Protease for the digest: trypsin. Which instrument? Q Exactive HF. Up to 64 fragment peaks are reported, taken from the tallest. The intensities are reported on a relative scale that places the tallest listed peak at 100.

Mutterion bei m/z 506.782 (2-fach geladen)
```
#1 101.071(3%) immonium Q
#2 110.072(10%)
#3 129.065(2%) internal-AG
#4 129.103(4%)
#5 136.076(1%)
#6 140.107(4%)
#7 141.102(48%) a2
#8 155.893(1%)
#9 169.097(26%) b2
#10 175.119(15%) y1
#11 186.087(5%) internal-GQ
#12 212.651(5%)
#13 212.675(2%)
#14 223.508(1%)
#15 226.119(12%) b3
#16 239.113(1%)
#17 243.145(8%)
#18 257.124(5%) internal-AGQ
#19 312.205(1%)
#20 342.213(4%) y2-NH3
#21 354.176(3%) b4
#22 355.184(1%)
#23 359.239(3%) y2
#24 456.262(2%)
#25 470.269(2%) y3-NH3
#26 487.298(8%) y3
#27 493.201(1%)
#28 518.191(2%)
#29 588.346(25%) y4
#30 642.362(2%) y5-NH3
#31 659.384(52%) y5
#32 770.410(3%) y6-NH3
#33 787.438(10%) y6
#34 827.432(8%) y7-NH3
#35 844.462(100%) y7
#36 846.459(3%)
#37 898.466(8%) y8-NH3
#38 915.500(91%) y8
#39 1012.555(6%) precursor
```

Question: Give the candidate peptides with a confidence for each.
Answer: PAGQATQK(prop)R
How sure: fairly confident, 90%
Could also be: n/a

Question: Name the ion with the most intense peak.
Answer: m/z 844.462 represents y7, namely the last 7 residues (GQATQKR), charge 1+.

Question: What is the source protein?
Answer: Large ribosomal subunit protein uL4A (RPL4A, P10664), residues 301 to 309; the same sequence is also encoded elsewhere (other genes: 1).

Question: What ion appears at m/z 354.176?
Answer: m/z 354.176 is due to b4, that is, the first 4 residues (PAGQ), charge 1+.